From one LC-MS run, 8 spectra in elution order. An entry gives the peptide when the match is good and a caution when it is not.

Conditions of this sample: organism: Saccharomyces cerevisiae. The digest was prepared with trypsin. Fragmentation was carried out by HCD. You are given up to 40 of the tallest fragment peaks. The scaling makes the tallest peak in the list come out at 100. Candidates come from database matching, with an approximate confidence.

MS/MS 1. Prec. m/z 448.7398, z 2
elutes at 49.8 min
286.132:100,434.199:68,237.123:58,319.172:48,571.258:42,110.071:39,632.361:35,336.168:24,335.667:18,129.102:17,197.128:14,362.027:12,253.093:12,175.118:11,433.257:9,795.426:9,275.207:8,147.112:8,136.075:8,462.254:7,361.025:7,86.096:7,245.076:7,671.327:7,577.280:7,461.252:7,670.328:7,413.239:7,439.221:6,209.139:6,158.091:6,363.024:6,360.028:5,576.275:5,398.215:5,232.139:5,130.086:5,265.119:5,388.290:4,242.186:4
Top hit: TYDEIKK
Posterior probability: 75%
Observed mass: 895.465 Da
Peak identities: y1 (147.112) | y2 (275.207) | y3 (388.290) | y5 (632.361) | y6 (795.426) | y6²⁺ (398.215) | b2 (265.119) | y1-H2O (129.102) | y1-NH3 (130.086) | a2 (237.123) | immonium L/I (86.096) | immonium Y (136.075)

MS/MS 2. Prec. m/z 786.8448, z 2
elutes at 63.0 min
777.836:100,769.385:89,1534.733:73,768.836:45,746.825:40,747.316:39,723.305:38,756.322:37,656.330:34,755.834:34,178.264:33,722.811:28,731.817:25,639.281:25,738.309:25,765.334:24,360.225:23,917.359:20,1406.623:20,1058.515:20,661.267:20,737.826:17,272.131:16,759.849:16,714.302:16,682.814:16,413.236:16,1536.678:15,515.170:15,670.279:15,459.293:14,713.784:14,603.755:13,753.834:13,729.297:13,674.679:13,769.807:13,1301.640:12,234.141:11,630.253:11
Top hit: RDGVLDSVTDQDSK + a calcium ion in place of two protons (+37.947 Da) (site open)
Posterior probability: 30%
Observed mass: 1571.675 Da
Peak identities: y2 (234.141) | y4 (515.170) | y8 (917.359) | b2 (272.131) | b6 (656.330) | b10 (1058.515) | b12²⁺ (670.279) | b13²⁺ (713.784) | b12-H2O²⁺ (661.267) | prec-H2O²⁺ (777.836)

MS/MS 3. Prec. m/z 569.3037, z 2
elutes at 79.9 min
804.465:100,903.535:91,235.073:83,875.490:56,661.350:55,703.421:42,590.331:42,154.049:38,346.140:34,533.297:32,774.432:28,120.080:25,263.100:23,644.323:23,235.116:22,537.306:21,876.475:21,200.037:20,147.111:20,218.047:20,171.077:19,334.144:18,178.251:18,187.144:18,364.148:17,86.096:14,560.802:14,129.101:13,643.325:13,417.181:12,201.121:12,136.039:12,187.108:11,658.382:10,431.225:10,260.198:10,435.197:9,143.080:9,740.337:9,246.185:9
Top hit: SM[+15.9949]VTLGC[+71.0371]LVK
Posterior probability: 90%
Observed mass: 1136.593 Da
Peak identities: y1 (147.111) | y2 (246.185) | y5 (590.331) | y6 (703.421) | y7 (804.465) | y8 (903.535) | b2 (235.073) | b3 (334.144) | b4 (435.197) | y1-H2O (129.101) | b2-CH4SO (171.077) | b4-H2O (417.181) | prec-CH4SO²⁺ (537.306) | immonium L/I (86.096)

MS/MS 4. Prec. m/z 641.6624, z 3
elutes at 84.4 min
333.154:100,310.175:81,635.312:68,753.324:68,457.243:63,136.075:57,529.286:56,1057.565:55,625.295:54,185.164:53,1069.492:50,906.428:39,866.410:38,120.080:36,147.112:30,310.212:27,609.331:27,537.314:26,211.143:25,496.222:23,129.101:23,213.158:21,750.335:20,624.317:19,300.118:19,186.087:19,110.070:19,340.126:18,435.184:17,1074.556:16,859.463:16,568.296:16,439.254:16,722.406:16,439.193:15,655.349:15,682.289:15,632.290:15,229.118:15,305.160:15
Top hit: S(+79.97)RSSAIAIPTHLYGLEK
Posterior probability: 50%
Lower-ranked matches: SRSS(+79.97)AIAIPTHLYGLEK, 20%; SRS(+79.97)SAIAIPTHLYGLEK, 15%
Observed mass: 1921.965 Da
Peak identities for the first candidate: y1 (147.112) | y5²⁺ (305.160) | y6 (722.406) | y7 (859.463) | y9 (1057.565) | y9²⁺ (529.286) | b6 (682.289) | b7 (753.324) | b8 (866.410) | y1-H2O (129.101) | b7-H3PO4 (655.349) | immonium H (110.070) | immonium Y (136.075)

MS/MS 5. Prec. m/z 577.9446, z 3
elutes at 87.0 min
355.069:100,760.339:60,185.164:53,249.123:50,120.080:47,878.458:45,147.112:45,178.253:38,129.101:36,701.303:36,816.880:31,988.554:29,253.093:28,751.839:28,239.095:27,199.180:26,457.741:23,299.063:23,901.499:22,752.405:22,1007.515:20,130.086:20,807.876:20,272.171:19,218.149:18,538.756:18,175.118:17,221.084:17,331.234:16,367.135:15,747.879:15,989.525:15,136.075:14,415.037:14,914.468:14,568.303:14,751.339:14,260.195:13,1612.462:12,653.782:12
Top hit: VLNVDDHNLVEDLAK with a calcium ion in place of two protons (+37.947 Da) (unlocalised)
Posterior probability: 90%
Observed mass: 1730.812 Da
Peak identities: y1 (147.112) | y2 (218.149) | y3 (331.234) | y8 (901.499) | y11²⁺ (653.782) | y13²⁺ (760.339) | y14²⁺ (816.880) | b12²⁺ (701.303) | y1-H2O (129.101) | y1-NH3 (130.086) | y13-H2O²⁺ (751.339) | y14-H2O²⁺ (807.876) | a2 (185.164)

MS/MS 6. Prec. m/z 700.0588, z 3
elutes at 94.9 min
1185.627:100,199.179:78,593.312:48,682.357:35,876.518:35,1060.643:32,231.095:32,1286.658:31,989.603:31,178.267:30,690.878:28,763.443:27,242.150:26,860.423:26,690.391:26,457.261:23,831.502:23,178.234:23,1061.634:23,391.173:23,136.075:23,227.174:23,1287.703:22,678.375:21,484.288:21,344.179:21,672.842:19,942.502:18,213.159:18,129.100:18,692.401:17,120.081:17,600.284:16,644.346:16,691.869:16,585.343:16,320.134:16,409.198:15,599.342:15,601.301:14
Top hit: LITELQLTPQEAYIHLSK picked at isotope +1
Posterior probability: 90%
Modifications: none | Backbone bonds with an ion: 5 of 17 | Observed mass: 2097.155 Da (M+1 peak)
Peak identities: y4 (484.288) | y10 (1185.627) | y10²⁺ (593.312) | y11 (1286.658) | b2 (227.174) | b4 (457.261) | y1-H2O (129.100) | y8-H2O (942.502) | y12-NH3²⁺ (691.869) | a2 (199.179) | ITE internal (344.179) | immonium Y (136.075)

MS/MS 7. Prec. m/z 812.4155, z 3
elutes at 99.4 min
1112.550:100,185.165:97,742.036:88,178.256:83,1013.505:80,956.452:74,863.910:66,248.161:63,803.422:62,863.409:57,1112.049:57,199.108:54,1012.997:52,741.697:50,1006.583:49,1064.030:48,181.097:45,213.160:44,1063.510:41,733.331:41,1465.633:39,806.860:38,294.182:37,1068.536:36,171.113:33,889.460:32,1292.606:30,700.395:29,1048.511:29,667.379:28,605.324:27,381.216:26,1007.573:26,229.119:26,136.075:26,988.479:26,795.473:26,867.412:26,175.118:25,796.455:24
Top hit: VLPTLSVLFC[+71.0371]GETDHFKNDTK
Posterior probability: 40%
Observed mass: 2434.225 Da
Peak identities: y2 (248.161) | y5 (605.324) | y7 (889.460) | y12 (1465.633) | y12²⁺ (733.331) | y13²⁺ (806.860) | y14²⁺ (863.409) | y16²⁺ (956.452) | y17²⁺ (1012.997) | y18²⁺ (1063.510) | y19²⁺ (1112.049) | y19³⁺ (741.697) | b2 (213.160) | a2 (185.165) | y19³⁺ M+1 (742.036) | y14²⁺ M+1 (863.910) | y17²⁺ M+1 (1013.505) | y19²⁺ M+1 (1112.550)

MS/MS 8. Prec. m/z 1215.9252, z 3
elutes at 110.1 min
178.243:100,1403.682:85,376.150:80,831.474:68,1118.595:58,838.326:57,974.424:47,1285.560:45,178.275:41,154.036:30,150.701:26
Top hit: IPVDDTGM[+15.9949]EPDVC[+71.0371]IIELGGTVGDIESAPFVEALR picked at isotope +1
Posterior probability: 60%
Observed mass: 3644.754 Da (M+1 peak)
Peak identities: y7 (831.474) | y10 (1118.595) | b9 (974.424) | b12 (1285.560)